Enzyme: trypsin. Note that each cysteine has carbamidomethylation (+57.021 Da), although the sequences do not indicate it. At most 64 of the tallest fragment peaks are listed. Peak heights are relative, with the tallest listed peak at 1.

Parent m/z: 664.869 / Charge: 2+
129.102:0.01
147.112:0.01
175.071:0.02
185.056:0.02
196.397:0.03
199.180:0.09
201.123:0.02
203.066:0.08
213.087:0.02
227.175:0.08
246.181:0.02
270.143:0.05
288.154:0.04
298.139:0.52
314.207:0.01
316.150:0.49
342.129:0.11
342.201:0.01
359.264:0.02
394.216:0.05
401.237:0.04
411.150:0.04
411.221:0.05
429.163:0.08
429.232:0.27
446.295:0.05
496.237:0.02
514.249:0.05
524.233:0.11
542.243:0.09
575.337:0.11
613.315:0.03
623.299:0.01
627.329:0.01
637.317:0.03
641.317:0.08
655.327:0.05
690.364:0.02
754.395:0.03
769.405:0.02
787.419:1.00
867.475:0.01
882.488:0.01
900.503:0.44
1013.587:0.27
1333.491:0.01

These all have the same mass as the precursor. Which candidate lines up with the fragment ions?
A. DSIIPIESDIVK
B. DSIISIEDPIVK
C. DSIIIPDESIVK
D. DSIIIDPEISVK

C, namely DSIIIPDESIVK. Matched b and y ions stand at 9 for A, 8 for B, 14 for C and 12 for D.

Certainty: secure
Explained peaks:
m/z 147.112: y1
m/z 246.181: y2
m/z 359.264: y3
m/z 446.295: y4
m/z 575.337: y5
m/z 690.364: y6
m/z 787.419: y7
m/z 394.216: y7^2+
m/z 900.503: y8
m/z 1013.587: y9
m/z 203.066: b2
m/z 316.150: b3
m/z 429.232: b4
m/z 754.395: b7
m/z 129.102: y1-H2O
m/z 769.405: y7-H2O
m/z 882.488: y8-H2O
m/z 185.056: b2-H2O
m/z 298.139: b3-H2O
m/z 411.221: b4-H2O
m/z 175.071: a2
m/z 288.154: a3
m/z 401.237: a4
m/z 199.180: internal II-CO
m/z 201.123: internal SI
m/z 213.087: internal PD
m/z 227.175: internal II
m/z 314.207: internal SII
m/z 342.129: internal PDE
m/z 429.163: internal PDES
m/z 542.243: internal PDESI